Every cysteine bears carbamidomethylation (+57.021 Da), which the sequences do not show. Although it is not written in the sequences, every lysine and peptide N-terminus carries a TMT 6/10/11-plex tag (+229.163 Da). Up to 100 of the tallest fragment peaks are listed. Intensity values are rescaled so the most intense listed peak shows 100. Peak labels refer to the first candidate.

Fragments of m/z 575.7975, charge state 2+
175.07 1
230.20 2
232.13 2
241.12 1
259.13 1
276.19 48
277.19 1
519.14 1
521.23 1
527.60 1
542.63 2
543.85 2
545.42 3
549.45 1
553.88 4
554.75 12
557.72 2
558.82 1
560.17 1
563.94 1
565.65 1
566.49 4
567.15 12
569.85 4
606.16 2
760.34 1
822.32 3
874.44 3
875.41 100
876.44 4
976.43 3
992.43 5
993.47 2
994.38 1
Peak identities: 175.07 y_1 | 276.19 y_2 | 606.16 y_5 | 822.32 y_7 | 545.42 b_3 | 760.34 b_5 | 875.41 b_6 | 976.43 b_7 | 876.44 b_6 isotope
Likeliest peptide: VSETNDTR
How sure: 98%
Modifications: only the fixed ones
Chemical formula: C43[13C]4H80N13[15N]O19
Calculated monoisotopic mass: 1149.5829 Da
Mass error: -2.1 ppm
Share of listed intensity explained: 70%
Bonds covered: 5 of 7
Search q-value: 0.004
Neutral mass: 1149.580 Da
Specificity: one end was not made by the enzyme
Residues whose order the peaks leave open: S2-E3, T4-N5

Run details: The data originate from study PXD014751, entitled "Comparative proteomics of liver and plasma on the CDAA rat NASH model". The sample under study is from Rattus norvegicus. Proteins were proteolysed with trypsin. Precursors were fragmented using CID; instrument: Orbitrap Fusion Lumos. Fragment m/z values are accurate only to about 0.5.